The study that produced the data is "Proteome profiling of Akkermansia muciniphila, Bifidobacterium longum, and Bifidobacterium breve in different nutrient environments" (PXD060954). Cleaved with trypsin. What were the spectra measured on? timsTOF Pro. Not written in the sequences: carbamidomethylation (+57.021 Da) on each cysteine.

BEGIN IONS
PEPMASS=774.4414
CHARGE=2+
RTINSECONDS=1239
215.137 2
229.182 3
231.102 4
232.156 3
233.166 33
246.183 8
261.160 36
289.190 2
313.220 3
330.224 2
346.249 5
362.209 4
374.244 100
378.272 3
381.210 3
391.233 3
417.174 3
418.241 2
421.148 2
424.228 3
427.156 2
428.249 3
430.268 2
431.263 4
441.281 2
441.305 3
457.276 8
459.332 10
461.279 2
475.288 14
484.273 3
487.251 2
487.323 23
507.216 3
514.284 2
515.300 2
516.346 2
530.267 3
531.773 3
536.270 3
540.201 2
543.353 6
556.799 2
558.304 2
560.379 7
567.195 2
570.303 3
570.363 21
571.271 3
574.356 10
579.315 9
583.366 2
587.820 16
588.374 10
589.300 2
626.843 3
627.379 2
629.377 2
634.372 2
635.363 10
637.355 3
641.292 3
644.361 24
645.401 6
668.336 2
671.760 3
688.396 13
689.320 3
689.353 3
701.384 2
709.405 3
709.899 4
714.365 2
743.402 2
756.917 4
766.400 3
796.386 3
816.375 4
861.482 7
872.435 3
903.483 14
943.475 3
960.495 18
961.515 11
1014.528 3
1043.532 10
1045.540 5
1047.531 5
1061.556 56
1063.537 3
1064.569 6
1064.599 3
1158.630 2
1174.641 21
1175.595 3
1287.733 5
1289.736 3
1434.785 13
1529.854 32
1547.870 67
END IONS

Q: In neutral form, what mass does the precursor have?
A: 1546.868 Da, where the mass equals 2 times (m/z − 1.00728).

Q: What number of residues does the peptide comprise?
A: Residues: 15.

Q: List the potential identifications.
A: IFLLTGQSNSLGAVK (0.99)

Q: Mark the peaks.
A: 215.137 = int LT | 233.166 = a2+ | 246.183 = y2+ | 261.160 = b2+ | 346.249 = a3+ | 374.244 = b3+ | 417.174 = int QSNS | 459.332 = a4+ | 475.288 = int FLLT | 487.323 = b4+ | 560.379 = a5+ | 570.363 = b5-H2O+ | 574.356 = y6+ | 579.315 = y12-NH3++ | 587.820 = y12++ | 588.374 = b5+ | 627.379 = b6-H2O+ | 635.363 = y13-H2O++ | 644.361 = y13++ | 645.401 = b6+ | 688.396 = y7+ | 903.483 = y9+ | 943.475 = y10-NH3+ | 960.495 = y10+ | 1043.532 = b10-H2O+ | 1061.556 = b10+ | 1174.641 = b11+ | 1287.733 = y13+ | 1434.785 = y14+ | 1547.870 = precursor+

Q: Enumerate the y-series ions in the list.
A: y2, y6, y7, y9, y10, y12, y13 and y14.

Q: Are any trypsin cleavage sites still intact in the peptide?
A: No.

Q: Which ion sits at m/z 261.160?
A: That peak, m/z 261.160, is b2+: the first 2 residues (IF), charge 1+.

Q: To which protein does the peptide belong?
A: Sialate O-acetylesterase domain-containing protein (Amuc_0837, B2UQD5), residues 24 to 38.